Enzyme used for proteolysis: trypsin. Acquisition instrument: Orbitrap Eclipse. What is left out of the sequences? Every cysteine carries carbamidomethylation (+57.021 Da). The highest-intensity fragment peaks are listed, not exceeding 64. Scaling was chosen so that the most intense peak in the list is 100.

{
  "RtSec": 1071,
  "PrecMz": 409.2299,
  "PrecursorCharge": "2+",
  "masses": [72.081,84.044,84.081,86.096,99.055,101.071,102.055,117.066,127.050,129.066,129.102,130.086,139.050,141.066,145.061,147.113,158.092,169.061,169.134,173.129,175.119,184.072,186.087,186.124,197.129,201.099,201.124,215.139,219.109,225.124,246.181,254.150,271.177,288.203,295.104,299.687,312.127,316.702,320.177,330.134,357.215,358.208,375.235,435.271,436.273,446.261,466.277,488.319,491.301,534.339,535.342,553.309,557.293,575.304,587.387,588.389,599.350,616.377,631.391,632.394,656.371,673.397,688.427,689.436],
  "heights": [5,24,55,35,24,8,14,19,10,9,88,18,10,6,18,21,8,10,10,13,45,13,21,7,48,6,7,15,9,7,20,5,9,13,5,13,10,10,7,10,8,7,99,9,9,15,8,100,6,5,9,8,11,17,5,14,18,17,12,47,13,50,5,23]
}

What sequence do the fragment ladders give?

The neutral mass is 816.445 Da for the 2+ precursor at m/z 409.2299.

y series from the C-terminal end, starting value H2O + H+ (19.018):
y1 175.119: +156.101 = R
y2 288.203: +113.084 = L/I
y3 375.235: +87.032 = S
y4 488.319: +113.084 = L/I
y5 616.377: +128.058 = Q
y6 673.397: +57.020 = G
Interval from the last y ion to the full peptide (MH+): 144.06 = a gap that may be G + S (this step gives no order)

Putting the steps together: [gap 144.06]GQLSLR. This is not a full sequence. L = Leu or Ile.

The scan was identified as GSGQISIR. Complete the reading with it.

GS accounts for the 144.06 gap (calc. 144.053).
Peptide mass: 816.445 Da (calculated).

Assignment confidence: confident
Interpreted peaks:
84.044 → immonium Q-NH3
86.096 → immonium L/I
101.071 → immonium Q
117.066 → a2
127.050 → b2-H2O
145.061 → b2
158.092 → y1-NH3
173.129 → internal IS-CO
175.119 → y1
184.072 → b3-H2O
186.087 → internal GQ
201.124 → internal IS
271.177 → y2-NH3
288.203 → y2
299.687 → y5-H2O 2+
312.127 → b4-H2O
358.208 → y3-NH3
375.235 → y3
488.319 → y4
599.350 → y5-NH3
616.377 → y5
656.371 → y6-NH3
673.397 → y6